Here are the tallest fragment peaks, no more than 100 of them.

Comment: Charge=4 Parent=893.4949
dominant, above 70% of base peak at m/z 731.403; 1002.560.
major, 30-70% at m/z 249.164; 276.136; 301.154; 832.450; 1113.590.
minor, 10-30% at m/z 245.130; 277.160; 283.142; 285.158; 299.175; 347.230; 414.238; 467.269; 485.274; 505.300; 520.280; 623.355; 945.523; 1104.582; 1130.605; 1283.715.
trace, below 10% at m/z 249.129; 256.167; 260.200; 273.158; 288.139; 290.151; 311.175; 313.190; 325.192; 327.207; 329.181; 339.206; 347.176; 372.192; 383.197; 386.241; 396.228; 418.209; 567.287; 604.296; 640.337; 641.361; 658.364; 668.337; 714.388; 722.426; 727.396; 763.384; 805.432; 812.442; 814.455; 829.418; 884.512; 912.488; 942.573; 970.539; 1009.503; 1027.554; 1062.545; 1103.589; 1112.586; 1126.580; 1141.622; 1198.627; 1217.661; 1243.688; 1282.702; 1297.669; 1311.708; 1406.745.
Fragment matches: nothing assigned
Ranking: not identified
Neutral mass: 3569.950 Da

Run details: Species: Borreliella burgdorferi. Experimental condition: strain: B31; time: stationary phase; method: Q Exactive.